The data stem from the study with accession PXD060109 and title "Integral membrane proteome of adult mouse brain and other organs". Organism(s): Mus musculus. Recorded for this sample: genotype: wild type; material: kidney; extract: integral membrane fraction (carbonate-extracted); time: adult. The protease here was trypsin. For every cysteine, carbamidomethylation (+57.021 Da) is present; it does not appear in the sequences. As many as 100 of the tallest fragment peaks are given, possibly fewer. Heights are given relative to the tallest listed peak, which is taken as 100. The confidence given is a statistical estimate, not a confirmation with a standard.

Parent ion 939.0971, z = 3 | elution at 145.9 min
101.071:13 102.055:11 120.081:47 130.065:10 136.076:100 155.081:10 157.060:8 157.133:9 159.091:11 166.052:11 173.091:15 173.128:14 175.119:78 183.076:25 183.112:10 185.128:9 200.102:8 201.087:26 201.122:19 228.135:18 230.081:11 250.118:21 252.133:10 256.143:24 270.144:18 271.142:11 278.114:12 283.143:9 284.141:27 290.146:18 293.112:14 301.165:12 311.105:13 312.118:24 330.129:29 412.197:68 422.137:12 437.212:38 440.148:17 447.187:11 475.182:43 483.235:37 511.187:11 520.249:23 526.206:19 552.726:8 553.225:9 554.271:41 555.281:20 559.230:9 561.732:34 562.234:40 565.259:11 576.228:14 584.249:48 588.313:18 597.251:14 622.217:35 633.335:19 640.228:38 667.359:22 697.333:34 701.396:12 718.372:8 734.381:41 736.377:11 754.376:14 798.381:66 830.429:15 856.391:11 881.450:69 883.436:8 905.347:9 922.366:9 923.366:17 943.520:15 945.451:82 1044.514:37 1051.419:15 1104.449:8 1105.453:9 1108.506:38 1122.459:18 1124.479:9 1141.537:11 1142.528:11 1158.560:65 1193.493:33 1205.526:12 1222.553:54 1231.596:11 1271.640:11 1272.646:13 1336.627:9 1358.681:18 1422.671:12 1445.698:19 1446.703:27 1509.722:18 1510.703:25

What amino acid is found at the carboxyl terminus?
R, arginine.

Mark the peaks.
* 175.119 = y1
* 290.146 = y2
* 437.212 = y3
* 584.249 = y4
* 697.333 = y5
* 798.381 = y6
* 945.451 = y7
* 1108.506 = y8
* 1222.553 = y9
* 1422.671 = y11
* 201.087 = b2
* 330.129 = b3
* 640.228 = b5
* 923.366 = b7
* 1051.419 = b8
* 1122.459 = b9
* 1193.493 = b10
* 520.249 = y4-CH4SO
* 633.335 = y5-CH4SO
* 734.381 = y6-CH4SO
* 881.450 = y7-CH4SO
* 1044.514 = y8-CH4SO
* 1158.560 = y9-CH4SO
* 1205.526 = y9-NH3
* 1271.640 = y10-CH4SO
* 1358.681 = y11-CH4SO
* 1445.698 = y12-CH4SO
* 183.076 = b2-H2O
* 312.118 = b3-H2O
* 475.182 = b4-H2O
* 576.228 = b5-CH4SO
* 622.217 = b5-H2O
* 905.347 = b7-H2O
* 1104.449 = b9-H2O
* 102.055 = a1
* 173.091 = a2
* 157.133 = internal AL-CO
* 173.128 = internal LS-CO
* 183.112 = internal LS-H2O
* 185.128 = internal AL
* 200.102 = internal QA
* 201.122 = internal LS
* 228.135 = internal LN
* 250.118 = internal NY-CO
* 256.143 = internal PW-CO
* 271.142 = internal QAA
* 278.114 = internal NY
* 284.141 = internal PW
* 293.112 = internal EY
* 311.105 = internal YM(ox)
* 412.197 = internal PWQ
* 422.137 = internal EYM(ox)-H2O
* 440.148 = internal EYM(ox)
* 483.235 = internal PWQA
* 511.187 = internal AEYM(ox)
* 554.271 = internal PWQAA
* 559.230 = internal M(ox)PWQ
* 667.359 = internal PWQAAL
* 101.071 = immonium Q
* 120.081 = immonium F
* 136.076 = immonium Y
* 159.091 = immonium W
* 1105.453 = b9-H2O 13C
* 1272.646 = y10-CH4SO 13C
* 1446.703 = y12-CH4SO 13C

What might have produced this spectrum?
EAEYM(ox)PWQAALSSLNYFTLM(ox)FDR
Probability: 0.99
Runners-up: n/a

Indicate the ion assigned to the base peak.
You are looking at immonium Y at m/z 136.076, which corresponds to the immonium ion of tyrosine.

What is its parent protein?
Aminopeptidase N (Anpep, P97449), residues 688 to 710.

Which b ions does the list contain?
b2, b3, b5, b7, b8, b9 and b10.